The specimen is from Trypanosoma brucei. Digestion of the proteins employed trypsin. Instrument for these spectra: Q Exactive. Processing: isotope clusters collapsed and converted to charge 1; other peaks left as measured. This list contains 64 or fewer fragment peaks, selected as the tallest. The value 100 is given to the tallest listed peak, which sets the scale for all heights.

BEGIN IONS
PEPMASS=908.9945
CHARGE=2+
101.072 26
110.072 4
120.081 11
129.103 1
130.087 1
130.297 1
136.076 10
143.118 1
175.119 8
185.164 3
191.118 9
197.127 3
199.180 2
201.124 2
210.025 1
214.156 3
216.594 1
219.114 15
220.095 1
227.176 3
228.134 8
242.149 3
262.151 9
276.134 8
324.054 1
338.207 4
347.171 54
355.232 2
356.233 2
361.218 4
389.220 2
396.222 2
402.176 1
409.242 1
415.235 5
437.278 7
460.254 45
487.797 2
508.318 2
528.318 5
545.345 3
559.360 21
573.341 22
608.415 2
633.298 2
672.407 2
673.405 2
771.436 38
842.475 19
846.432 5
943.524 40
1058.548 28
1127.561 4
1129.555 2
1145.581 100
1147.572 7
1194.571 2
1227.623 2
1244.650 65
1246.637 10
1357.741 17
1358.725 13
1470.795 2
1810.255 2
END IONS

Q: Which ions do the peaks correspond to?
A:
ion	m/z
imm(Q)	101.072
imm(F)	120.081
y1	175.119
a2	191.118
internal LL-28	199.180
internal QL-28	214.156
b2	219.114
internal LL	227.176
internal QL	242.149
y2	262.151
internal FQ	276.134
b3	347.171
internal QLL	355.232
y3	361.218
internal FQL	389.220
b4	460.254
a5	545.345
y5	559.360
b5	573.341
b6	672.407
y7	771.436
y8	842.475
y9	943.524
y10	1058.548
y11-18	1127.561
y11	1145.581
y12-17	1227.623
y12	1244.650
y13	1357.741

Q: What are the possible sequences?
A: AFQLLVSDTAPDVVVSR
Match confidence: very strong